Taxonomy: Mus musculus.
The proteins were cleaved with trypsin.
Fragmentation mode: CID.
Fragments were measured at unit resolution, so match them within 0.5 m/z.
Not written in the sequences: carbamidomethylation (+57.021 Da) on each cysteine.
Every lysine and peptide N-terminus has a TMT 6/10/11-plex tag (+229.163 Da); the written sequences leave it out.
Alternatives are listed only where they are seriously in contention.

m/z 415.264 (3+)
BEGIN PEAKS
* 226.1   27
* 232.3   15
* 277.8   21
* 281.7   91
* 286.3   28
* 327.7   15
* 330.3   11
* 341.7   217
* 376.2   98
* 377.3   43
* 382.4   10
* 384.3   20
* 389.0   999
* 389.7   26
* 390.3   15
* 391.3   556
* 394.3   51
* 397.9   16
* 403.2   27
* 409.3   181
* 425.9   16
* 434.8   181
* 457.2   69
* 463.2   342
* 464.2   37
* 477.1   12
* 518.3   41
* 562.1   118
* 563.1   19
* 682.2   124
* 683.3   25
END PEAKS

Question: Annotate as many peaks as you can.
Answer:
376.2,y1 +K
463.2,y2 +S
562.1,y3 +V
281.7,y3++
394.3,y5++ +PQ
457.2,b2 +NI
682.2,b4 +PQ
341.7,b4++
391.3,b5++ +V
434.8,b6++ +S
409.3,precursor-H2O+++
464.2,y2 M+1
563.1,y3 M+1
683.3,b4 M+1

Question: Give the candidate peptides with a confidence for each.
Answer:
1. NIPQVSK (prob. 98%)

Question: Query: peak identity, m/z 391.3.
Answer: The peak at m/z 391.3 comes from b5++, that is, the first 5 residues (NIPQV), charge 2+.

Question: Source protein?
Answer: ArfGAP with dual PH domains 1 (Adap1, E9PY16), residues 50 to 56.